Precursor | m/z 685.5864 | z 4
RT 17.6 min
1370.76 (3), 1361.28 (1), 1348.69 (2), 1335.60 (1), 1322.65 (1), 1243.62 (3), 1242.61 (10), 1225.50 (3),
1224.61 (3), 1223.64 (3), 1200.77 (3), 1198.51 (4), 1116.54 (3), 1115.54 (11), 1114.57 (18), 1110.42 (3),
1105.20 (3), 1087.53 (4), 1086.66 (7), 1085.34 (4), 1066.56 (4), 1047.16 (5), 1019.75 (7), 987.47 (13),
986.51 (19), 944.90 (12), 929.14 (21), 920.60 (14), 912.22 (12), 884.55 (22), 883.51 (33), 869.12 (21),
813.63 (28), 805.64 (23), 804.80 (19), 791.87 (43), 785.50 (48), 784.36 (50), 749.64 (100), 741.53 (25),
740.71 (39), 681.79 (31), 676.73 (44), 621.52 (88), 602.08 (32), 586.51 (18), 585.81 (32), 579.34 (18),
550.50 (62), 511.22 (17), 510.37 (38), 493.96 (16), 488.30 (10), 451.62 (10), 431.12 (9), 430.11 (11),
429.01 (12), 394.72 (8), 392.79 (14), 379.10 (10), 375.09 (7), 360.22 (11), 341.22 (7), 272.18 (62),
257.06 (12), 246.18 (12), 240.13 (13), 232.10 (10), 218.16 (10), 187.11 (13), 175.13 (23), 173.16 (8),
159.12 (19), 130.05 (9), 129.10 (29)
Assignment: ALRDQAEVCQQQQAAPVDEAGREAR (prob. 99%)
Modifications: none; Molecular formula: C110H183N39O41S; Calculated monoisotopic mass: 2738.3154 Da; Matched intensity: 42%; Protein match: Spectrin alpha chain, erythrocytic 1 (Spta1, P08032); Position in protein: 955-979
Ions assigned:
- y1, 175.13
- y2, 246.18
- b3, 341.22
- y3, 375.09
- b7(2+), 392.79
- y7(2+), 394.72
- b9(2+), 493.96
- y10(2+), 550.50
- y12(2+), 621.52
- y14(2+), 749.64
- b7, 784.36
- y15(2+), 813.63
- b8, 883.51
- b8 iso1, 884.55
- y17(2+), 929.14
- b9, 986.51
- b9 iso1, 987.47
- a10, 1086.66
- b21(2+), 1105.20
- b10, 1114.57
- b10 iso1, 1115.54
- y12-18, 1223.64
- b11-17, 1225.50
- b11, 1242.61
- b11 iso1, 1243.62
- b12, 1370.76

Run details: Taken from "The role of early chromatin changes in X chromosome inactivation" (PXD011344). The biological material was derived from Mus musculus. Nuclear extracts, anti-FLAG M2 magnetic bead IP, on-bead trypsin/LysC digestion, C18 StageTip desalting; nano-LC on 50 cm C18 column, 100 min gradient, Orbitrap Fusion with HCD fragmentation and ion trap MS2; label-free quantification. Experimental condition: strain: TX1072 female embryonic stem cell line or derived clone; material: embryonic stem cell nuclear extract; extract: anti-FLAG immunoprecipitation, on-bead digest. The peptides result from digestion with trypsin. Peptides were fragmented with HCD and the spectra were recorded on Orbitrap Fusion. Fragments were measured at unit resolution, so match them within 0.5 m/z.